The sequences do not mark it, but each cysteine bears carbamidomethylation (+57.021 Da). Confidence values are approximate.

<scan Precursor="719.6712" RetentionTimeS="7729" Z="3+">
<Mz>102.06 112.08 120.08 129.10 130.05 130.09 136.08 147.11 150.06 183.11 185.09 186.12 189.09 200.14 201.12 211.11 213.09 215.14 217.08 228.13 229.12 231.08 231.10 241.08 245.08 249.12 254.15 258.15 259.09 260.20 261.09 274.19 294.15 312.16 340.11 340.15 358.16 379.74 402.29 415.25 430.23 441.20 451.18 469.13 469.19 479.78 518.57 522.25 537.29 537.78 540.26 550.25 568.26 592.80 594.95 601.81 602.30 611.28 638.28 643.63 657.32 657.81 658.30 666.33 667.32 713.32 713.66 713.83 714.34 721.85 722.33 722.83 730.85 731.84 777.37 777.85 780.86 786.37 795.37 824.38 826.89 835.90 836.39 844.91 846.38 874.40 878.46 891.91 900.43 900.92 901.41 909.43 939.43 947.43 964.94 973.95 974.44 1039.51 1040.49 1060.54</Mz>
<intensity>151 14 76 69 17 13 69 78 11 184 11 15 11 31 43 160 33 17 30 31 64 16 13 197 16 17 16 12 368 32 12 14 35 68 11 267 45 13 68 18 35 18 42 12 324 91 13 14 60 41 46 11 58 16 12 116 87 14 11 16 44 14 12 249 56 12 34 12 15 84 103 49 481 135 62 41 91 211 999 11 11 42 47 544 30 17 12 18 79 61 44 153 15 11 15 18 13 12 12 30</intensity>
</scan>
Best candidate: [-17.0265]-QVEEVEEEEDEAAREVRK
Estimated confidence: very high, 99%
Not ruled out: n/a
Elemental formula: C88H141N25O38 | Share of listed intensity explained: 80% | Cleavages seen: 13 of 17 | Organism: Homo sapiens
Interpreted peaks: 795.37 (y13²⁺), 844.91 (y14²⁺), 730.85 (y12²⁺), 259.09 (EE internal), 469.19 (b4), 340.15 (b3), 666.33 (y11²⁺), 786.37 (y13-H2O²⁺), 241.08 (EE-H2O internal), 183.11 (a2), 211.11 (b2), 909.43 (y15²⁺), 102.06 (E immonium), 601.81 (y10²⁺), 722.33 (y12-NH3²⁺), 479.78 (y8²⁺), 721.85 (y12-H2O²⁺), 900.43 (y15-H2O²⁺), 147.11 (y1), 129.10 (y1-H2O), 402.29 (y3), 312.16 (a3), 229.12 (VE internal), 900.92 (y15-NH3²⁺), 537.29 (y9²⁺), 568.26 (b5), 836.39 (y14-NH3²⁺), 540.26 (a5), 358.16 (VEE internal), 657.32 (y11-H2O²⁺), 201.12 (VE-CO internal), 835.90 (y14-H2O²⁺), 451.18 (b4-H2O), 713.66 (precursor-H2O³⁺), 217.08 (ED-CO internal), 973.95 (y16²⁺), 441.20 (a4), 415.25 (y7²⁺), 592.80 (y10-H2O²⁺), 245.08 (ED internal), 964.94 (y16-H2O²⁺), 130.09 (y1-NH3), 231.10 (EE-CO internal), 379.74 (y6²⁺), 550.25 (b5-H2O)

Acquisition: The sample was prepared from Homo sapiens. Sample conditions: material: colorectal tissue, microdissected cells (FFPE); clinical group: cancer. The spectra were recorded with HCD fragmentation.